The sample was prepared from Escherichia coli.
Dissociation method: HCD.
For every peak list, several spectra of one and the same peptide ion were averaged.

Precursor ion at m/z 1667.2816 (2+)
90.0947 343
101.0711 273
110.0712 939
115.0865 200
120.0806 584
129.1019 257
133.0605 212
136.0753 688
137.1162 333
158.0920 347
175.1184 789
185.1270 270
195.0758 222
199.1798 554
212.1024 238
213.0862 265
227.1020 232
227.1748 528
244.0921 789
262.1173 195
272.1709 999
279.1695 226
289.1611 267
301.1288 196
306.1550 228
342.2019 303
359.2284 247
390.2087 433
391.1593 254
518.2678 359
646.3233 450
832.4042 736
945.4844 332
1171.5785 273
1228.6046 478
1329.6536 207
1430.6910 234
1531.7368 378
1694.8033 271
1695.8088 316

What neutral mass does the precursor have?
A neutral mass of 3332.549 Da follows from (m/z − 1.00728) × 2.

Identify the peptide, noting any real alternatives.
LLDQFNNPDNPYAHYTTTGPEIWQQTGGR (prob. 0.99)

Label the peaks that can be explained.
175.1184 is y1; 289.1611 is y3; 390.2087 is y4; 518.2678 is y5; 646.3233 is y6; 832.4042 is y7; 945.4844 is y8; 1228.6046 is y11; 1329.6536 is y12; 1430.6910 is y13; 1531.7368 is y14; 1694.8033 is y15; 227.1748 is b2; 342.2019 is b3; 158.0920 is y1-NH3; 199.1798 is a2; 212.1024 is NP internal; 213.0862 is PD internal; 227.1020 is PE internal; 244.0921 is DQ internal; 262.1173 is FN internal; 301.1288 is HY internal; 391.1593 is DQF internal; 101.0711 is Imm-Q; 110.0712 is Imm-H; 120.0806 is Imm-F; 136.0753 is Imm-Y; 1695.8088 is y15 13C

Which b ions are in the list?
b2 and b3.

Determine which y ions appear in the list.
y1, y3, y4, y5, y6, y7, y8, y11, y12, y13, y14 and y15.

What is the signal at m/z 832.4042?
Assignment for m/z 832.4042: y7, i.e. the last 7 residues (WQQTGGR), charge 1+.

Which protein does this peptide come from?
Cysteine synthase B (cysM, P16703), residues 137 to 165.